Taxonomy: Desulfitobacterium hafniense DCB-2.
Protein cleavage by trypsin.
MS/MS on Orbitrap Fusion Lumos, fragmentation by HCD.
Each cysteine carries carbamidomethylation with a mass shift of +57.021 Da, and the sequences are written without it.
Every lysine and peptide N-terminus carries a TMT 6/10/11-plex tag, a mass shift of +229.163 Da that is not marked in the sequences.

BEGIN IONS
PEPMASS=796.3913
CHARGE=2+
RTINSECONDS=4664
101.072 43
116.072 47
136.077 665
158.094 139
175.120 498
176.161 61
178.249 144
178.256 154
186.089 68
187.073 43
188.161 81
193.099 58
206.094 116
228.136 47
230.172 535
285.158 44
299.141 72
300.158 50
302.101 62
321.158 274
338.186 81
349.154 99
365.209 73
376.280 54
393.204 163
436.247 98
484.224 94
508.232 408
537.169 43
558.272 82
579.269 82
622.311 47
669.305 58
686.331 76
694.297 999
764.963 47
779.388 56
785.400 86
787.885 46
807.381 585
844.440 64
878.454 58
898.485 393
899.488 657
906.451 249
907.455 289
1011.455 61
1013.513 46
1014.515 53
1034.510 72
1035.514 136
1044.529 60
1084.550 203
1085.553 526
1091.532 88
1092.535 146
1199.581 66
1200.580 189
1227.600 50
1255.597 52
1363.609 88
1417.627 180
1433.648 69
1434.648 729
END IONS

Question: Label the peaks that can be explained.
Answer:
y1 +R	175.12
y2 +Y	338.19
y4 +GY	558.27
y5 +Q	686.33
y6 +V	785.40
y7 +L	898.49
y8 +D	1013.51
y9 +A	1084.55
y10 +D	1199.58
b1 +M(diox)	393.20
b2 +D	508.23
b3 +A	579.27
b4 +D	694.30
b5 +L	807.38
b6 +V	906.45
b7 +Q	1034.51
b8 +G	1091.53
y1-NH3	158.09
y2-NH3	321.16
y3-NH3	484.22
y5-NH3	669.31
a1	365.21
a5	779.39
a6	878.45
p-NH3++	787.89
int QG	186.09
int DA	187.07
int VQ	228.14
int VQG	285.16
int ADL	300.16
int DAD	302.10
int QGY	349.15
immonium Q	101.07
immonium Y	136.08
tag ion	230.17
y8 iso1	1014.52

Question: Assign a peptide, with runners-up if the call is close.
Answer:
1. M(diox)DADLVQGYYR (90%)

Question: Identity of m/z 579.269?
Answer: The peak at m/z 579.269 is the ion b3, which here means the first 3 residues (MDA), charge 1+.

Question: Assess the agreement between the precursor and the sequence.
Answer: The error is +8.1 ppm relative to the theoretical m/z of 796.3848.

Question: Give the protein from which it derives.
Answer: FMN-binding domain protein (Dhaf_0738, B8FW16), residues 26 to 36.

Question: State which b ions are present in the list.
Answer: b1, b2, b3, b4, b5, b6, b7 and b8.